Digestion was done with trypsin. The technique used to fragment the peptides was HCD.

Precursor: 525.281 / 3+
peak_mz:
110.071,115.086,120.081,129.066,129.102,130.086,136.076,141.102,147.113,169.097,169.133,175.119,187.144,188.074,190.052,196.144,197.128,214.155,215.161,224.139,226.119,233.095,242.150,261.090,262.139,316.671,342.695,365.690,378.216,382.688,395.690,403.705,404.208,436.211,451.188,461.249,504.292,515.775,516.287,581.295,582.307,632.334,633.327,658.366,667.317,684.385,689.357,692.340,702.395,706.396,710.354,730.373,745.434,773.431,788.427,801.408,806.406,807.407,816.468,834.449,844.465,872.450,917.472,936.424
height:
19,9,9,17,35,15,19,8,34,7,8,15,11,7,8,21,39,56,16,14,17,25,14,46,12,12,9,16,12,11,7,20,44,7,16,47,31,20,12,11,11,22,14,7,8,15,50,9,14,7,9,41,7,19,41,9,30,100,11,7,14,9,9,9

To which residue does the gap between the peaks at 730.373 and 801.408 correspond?
That is a gap of 71.035, so it matches alanine (A) (residue mass 71.037).

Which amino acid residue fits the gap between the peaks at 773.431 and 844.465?
gap=71.034; residue=alanine (A); residue mass=71.037

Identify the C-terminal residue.
Lysine, symbol K.

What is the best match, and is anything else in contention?
RISFPTAAPQKDDK (almost certain, 99%)

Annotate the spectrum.
147.113 = y1, 262.139 = y2, 633.327 = y5, 730.373 = y6, 365.690 = y6++, 801.408 = y7, 872.450 = y8, 504.292 = b4, 702.395 = b6, 773.431 = b7, 844.465 = b8, 129.102 = y1-H2O, 130.086 = y1-NH3, 684.385 = b6-H2O, 342.695 = b6-H2O++, 378.216 = b7-H2O++, 745.434 = a7, 816.468 = a8, 120.081 = imm. F

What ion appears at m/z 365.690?
The peak at m/z 365.690 is assigned to y6++, which represents the last 6 residues (PQKDDK), charge 2+.